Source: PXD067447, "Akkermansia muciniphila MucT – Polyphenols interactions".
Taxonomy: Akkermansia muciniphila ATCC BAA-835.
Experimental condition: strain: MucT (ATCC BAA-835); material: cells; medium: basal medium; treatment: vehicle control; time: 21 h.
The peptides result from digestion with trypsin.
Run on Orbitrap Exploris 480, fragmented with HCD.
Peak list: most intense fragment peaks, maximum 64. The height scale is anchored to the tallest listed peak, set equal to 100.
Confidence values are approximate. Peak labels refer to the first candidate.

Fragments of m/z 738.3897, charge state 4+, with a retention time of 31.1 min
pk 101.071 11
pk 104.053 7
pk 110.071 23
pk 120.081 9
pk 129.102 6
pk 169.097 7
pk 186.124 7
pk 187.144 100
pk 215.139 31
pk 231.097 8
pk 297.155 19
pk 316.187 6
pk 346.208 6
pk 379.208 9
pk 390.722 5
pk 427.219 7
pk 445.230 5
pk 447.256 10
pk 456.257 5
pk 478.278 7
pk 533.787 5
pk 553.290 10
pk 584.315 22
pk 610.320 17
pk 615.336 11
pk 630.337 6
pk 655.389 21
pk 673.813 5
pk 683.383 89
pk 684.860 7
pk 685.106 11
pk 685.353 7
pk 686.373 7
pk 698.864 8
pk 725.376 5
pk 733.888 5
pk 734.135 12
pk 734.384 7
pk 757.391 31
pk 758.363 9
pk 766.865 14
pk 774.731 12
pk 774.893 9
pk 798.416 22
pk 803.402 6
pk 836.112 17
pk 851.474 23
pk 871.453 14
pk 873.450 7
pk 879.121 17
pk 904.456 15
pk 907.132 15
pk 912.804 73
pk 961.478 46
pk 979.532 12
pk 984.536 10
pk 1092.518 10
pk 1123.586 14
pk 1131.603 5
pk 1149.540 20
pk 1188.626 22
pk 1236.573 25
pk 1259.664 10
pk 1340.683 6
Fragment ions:
379.208,y3
478.278,y4
615.336,y5
871.453,y8
984.536,y9
1131.603,y10
1188.626,y11
1259.664,y12
630.337,y12++
698.864,y13++
774.731,y22+++
798.416,y23+++
836.112,y24+++
879.121,y25+++
912.804,y26+++
215.139,b2
316.187,b3
445.230,b4
686.373,b7
427.219,b4-H2O
873.450,b17-NH3++
187.144,a2
733.888,precursor-H2O++++
734.135,precursor-NH3++++
231.097,int. TE
110.071,H immonium
120.081,F immonium
734.384,precursor-NH3++++ M+1
ID: TLTEIAGIRPSDSVNHAGFLNAAHVGFR
Match probability: 99%
Modifications: none | Molecular formula: C130H204N40O39 | Calculated monoisotopic mass: 2949.5209 Da | Taxon: Akkermansia muciniphila
Looks chimeric with: LRADQVPAQSGMGFFYTGAAK (3+), giving y4 346.208, y5 447.256, b4 456.257, b5 584.315, y6 610.320, b6 683.383, y7 757.391, b8 851.474, y8 904.456, y9 961.478, b9 979.532, y10 1092.518, b11 1123.586, y11 1149.540, y12 1236.573